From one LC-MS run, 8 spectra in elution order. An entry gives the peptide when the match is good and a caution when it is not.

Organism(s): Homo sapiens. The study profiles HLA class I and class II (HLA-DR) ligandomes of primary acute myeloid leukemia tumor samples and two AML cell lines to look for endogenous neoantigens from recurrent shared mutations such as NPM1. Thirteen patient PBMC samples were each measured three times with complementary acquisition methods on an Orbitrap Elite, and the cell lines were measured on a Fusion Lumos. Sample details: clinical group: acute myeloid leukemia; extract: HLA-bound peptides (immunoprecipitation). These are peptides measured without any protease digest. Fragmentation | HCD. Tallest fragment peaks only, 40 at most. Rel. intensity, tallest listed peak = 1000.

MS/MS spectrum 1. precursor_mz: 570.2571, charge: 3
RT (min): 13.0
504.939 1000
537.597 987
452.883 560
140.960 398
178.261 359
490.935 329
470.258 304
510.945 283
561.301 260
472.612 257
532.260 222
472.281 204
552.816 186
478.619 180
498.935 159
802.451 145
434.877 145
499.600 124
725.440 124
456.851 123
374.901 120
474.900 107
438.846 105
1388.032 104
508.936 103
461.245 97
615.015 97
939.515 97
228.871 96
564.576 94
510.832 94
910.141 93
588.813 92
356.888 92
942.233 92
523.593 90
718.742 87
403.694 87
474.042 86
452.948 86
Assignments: no assignments
Peptide matches: not identified

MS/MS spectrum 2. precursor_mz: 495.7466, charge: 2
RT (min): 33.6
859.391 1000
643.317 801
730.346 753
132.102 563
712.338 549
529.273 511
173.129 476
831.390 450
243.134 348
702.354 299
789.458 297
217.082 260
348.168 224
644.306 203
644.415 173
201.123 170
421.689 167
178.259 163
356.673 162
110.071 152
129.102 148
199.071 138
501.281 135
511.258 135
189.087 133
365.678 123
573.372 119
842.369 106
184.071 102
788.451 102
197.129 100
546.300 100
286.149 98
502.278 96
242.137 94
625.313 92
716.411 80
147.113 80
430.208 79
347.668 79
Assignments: 859.391 (b8), 643.317 (b6), 730.346 (b7), 132.102 (y1), 712.338 (b7-H2O), 529.273 (b5), 243.134 (y2-H2O), 702.354 (a7), 217.082 (SE internal), 421.689 (b8-NH3++), 356.673 (b7-H2O++), 199.071 (SE-H2O internal), 501.281 (a5), 511.258 (b5-H2O), 189.087 (SE-CO internal), 365.678 (b7++), 842.369 (b8-NH3), 286.149 (b2), 430.208 (b4)
Peptide matches:
1. ERSGVNSEL (prob. 0.95)
Elemental formula: C39H67N13O17; Explained intensity: 65%

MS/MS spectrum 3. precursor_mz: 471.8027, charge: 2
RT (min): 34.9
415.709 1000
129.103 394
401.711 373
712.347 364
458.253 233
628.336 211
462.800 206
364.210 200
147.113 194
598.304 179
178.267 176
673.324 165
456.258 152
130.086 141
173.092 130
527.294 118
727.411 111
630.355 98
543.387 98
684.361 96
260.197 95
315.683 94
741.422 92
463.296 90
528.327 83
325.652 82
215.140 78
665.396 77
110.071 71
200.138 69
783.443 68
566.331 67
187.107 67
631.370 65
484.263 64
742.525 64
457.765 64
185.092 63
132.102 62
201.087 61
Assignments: 129.103 (y1-H2O), 462.800 (parent-H2O++), 147.113 (y1), 130.086 (y1-NH3), 173.092 (a2), 543.387 (y5), 260.197 (y2), 665.396 (b7-H2O), 566.331 (b6-H2O), 742.525 (y7), 201.087 (b2)
Peptide matches:
1. EAAKALVLK (prob. 0.85)
Elemental formula: C43H79N11O12; Explained intensity: 25%

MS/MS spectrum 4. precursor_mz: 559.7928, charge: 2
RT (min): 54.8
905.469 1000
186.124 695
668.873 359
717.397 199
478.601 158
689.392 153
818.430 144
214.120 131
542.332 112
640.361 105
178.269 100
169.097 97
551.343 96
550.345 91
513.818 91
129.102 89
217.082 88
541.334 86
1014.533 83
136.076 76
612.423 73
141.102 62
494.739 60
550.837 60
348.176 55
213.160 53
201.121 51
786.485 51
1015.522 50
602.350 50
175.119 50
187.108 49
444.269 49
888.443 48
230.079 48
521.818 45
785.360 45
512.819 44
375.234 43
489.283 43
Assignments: 905.469 (y8), 186.124 (a2), 689.392 (y6), 818.430 (y7), 214.120 (b2), 169.097 (VS-H2O internal), 217.082 (SE internal), 201.121 (SL internal), 175.119 (y1), 187.108 (VS internal), 888.443 (y8-NH3), 375.234 (y3), 489.283 (y4)
Peptide matches:
1. NVSESLNSLR (prob. 0.98)
Elemental formula: C45H79N15O18; Explained intensity: 52%

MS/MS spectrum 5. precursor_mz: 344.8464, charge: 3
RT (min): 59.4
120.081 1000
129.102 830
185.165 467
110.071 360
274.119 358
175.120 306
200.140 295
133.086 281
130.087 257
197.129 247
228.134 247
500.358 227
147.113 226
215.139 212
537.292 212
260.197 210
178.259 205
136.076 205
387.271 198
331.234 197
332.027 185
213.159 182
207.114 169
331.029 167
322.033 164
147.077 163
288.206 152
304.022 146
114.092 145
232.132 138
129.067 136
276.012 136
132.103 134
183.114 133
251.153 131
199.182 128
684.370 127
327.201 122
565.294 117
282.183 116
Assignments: no assignments
Peptide matches: unknown

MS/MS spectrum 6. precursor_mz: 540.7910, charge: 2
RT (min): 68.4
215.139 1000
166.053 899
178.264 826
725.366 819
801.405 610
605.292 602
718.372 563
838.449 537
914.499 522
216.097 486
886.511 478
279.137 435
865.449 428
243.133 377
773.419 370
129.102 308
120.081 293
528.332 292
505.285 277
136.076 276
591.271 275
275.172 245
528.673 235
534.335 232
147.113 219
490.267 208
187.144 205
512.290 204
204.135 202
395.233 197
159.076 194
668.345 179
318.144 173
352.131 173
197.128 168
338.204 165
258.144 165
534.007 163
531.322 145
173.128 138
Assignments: 215.139 (a2), 725.366 (y6), 838.449 (y7), 243.133 (b2), 129.102 (y1-H2O), 505.285 (y4), 136.076 (Y immonium), 275.172 (y2), 147.113 (y1), 395.233 (b4-H2O), 668.345 (y5), 352.131 (GYM internal), 338.204 (b3-H2O), 258.144 (y2-NH3)
Peptide matches:
1. ELLGYMVQK (prob. 0.99)
Elemental formula: C49H81N11O14S; Explained intensity: 35%

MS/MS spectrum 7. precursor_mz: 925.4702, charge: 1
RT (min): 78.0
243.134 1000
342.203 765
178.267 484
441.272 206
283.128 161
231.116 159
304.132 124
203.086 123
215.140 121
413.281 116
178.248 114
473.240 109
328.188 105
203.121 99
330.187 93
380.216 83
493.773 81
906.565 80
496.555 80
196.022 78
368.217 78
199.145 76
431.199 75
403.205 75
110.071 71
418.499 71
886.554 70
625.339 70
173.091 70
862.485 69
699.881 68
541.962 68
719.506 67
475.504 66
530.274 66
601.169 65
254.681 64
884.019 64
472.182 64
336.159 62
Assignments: 243.134 (b2), 342.203 (b3), 441.272 (b4), 283.128 (y2), 231.116 (VM internal), 304.132 (MAT internal), 203.086 (MA internal), 215.140 (a2), 328.188 (EVV internal), 203.121 (VM-CO internal), 330.187 (VVM internal), 199.145 (VV internal), 625.339 (b6-H2O), 173.091 (AT internal)
Peptide matches:
1. LEVVMATY (prob. 0.85)
Elemental formula: C42H68N8O13S; Explained intensity: 57%

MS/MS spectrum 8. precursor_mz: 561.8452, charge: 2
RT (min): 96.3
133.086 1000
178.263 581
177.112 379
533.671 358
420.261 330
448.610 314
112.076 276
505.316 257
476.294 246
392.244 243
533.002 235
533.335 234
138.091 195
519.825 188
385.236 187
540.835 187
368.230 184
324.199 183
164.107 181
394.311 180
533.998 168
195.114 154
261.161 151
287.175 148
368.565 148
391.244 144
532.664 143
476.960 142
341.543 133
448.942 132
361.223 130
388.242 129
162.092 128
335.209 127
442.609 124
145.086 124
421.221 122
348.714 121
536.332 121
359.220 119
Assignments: no assignments
Peptide matches: none found